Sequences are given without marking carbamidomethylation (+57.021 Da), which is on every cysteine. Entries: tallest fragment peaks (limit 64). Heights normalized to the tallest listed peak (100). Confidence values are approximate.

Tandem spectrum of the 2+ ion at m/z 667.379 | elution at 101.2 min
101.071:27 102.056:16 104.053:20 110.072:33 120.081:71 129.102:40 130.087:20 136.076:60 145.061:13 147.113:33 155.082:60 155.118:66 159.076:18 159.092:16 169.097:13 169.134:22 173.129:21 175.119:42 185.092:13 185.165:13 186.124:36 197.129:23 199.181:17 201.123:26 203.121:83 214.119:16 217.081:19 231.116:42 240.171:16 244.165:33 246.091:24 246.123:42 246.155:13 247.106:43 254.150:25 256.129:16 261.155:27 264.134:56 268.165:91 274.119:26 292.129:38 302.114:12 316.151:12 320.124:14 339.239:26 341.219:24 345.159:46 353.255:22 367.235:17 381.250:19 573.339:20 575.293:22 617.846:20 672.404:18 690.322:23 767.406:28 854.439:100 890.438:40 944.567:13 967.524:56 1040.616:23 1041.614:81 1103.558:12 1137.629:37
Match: VPGLISGTAYTVR [firm]
Formula: C60H100N16O18; Intensity explained: 28%; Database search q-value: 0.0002; Protein match: Twitchin (unc-22, Q23551); Location: 4585-4597; Measured neutral mass: 1332.743 Da; Residues the ladder does not order: G7-V12
Interpreted peaks:
mz,ion
136.076,Y immonium
169.134,a2
175.119,y1
197.129,b2
254.150,b3
268.165,internal-PGL
339.239,a4
367.235,b4
381.250,internal-PGLI
617.846,y12^2
767.406,y7
854.439,y8
967.524,y9
1137.629,y11

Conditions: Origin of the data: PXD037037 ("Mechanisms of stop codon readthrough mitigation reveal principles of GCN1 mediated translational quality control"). Species in the dataset: Caenorhabditis elegans and Homo sapiens. Worm lysates were used for GFP-Trap or UV-crosslinked biotinylated-probe mRNA pull-down. Bound proteins were digested on-bead with the iST kit (trypsin) and measured label-free on a Q Exactive HF. The proteins had been digested by trypsin. Mass spectrometer Q Exactive HF, fragmentation HCD.